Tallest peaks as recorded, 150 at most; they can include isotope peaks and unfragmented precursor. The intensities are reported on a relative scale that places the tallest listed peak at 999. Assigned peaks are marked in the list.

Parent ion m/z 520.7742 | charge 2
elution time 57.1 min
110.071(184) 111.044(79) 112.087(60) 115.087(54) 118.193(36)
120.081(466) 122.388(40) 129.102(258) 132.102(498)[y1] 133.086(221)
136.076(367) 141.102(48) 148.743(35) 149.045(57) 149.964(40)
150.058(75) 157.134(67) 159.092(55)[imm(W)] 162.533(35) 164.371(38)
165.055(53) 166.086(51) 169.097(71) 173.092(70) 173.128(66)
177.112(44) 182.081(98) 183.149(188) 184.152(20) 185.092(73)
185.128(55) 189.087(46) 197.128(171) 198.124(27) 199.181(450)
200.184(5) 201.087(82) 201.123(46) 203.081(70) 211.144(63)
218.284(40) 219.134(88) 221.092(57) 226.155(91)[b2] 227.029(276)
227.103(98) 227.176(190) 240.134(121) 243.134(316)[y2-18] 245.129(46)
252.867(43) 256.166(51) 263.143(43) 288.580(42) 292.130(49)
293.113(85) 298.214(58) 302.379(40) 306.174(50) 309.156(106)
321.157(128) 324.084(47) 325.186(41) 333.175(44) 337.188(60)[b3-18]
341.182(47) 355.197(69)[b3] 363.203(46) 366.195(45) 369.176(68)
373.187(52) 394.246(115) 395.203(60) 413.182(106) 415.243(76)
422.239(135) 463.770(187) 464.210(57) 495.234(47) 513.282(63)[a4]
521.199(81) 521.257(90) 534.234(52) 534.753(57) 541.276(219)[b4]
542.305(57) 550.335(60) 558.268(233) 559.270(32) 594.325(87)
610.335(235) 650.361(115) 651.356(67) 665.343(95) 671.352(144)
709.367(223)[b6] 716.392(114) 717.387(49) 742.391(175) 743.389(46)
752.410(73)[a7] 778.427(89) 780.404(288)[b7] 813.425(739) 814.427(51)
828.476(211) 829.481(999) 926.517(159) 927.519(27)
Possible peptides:
1) KPEWPAAEL (confidence 90%)
PTMs: none
Molecular formula: C49H73N11O14
Intensity explained: 15%
Bond coverage: 6 of 8
Protein match: Nipped-B-like protein (NIPBL, Q6KC79)
Location: 1575-1583
Protein's organism: Homo sapiens
Precursor neutral mass: 1039.534 Da
Order not fixed by the main ion series: K1-P2, P5-A6

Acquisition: The sample was obtained from Homo sapiens. Digestion protocol: none (no protease). Instrument for these spectra: orbitrap.